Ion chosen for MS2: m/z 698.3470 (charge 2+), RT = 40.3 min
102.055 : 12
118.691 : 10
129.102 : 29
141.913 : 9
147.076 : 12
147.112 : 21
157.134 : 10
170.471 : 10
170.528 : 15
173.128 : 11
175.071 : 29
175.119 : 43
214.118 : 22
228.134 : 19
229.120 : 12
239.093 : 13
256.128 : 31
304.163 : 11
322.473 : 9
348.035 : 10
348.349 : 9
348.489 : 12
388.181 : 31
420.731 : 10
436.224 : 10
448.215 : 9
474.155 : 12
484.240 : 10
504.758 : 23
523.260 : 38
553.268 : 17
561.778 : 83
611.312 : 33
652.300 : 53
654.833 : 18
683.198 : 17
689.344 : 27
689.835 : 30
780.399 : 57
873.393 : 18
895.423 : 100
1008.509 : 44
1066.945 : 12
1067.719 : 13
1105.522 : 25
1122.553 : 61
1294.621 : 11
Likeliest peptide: SSVNLDKESFNR
Certainty: high, 99%
Formula: C58H94N18O22
Calculated monoisotopic mass: 1394.6790 Da
Intensity explained: 76%
Bonds covered: 10 of 11
Order taken from the database: F10-N11
Assignments: 102.06 = immonium E | 147.08 = a2 | 175.07 = b2 | 175.12 = y1 | 214.12 = int VN | 228.13 = int NL | 229.12 = int LD | 256.13 = b3-H2O | 388.18 = b4 | 436.22 = y3 | 448.22 = y7^2 | 484.24 = b5-NH3 | 504.76 = y8^2 | 523.26 = y4 | 553.27 = y9-NH3^2 | 561.78 = y9^2 | 611.31 = y10^2 | 652.30 = y5 | 654.83 = y11^2 | 689.34 = prec-H2O^2 | 689.84 = prec-NH3^2 | 780.40 = y6 | 895.42 = y7 | 1008.51 = y8 | 1105.52 = y9-NH3 | 1122.55 = y9

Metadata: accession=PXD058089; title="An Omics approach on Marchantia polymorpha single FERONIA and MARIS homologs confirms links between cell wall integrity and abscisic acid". Organism(s): Marchantia polymorpha. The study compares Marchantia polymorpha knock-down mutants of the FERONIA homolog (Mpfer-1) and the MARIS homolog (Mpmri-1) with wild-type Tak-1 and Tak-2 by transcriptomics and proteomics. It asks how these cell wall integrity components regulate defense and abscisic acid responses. Conditions of this sample: run type: fraction series; material: thallus with rhizoids; pooled conditions: Tak-1, Tak-2, Mpfer-1, Mpmri-1; extract: strong cation exchange fractionation; fraction: SCX fraction 7. Proteins were subjected to digestion with trypsin. MS2 spectra: HCD, acquired on Q Exactive Plus.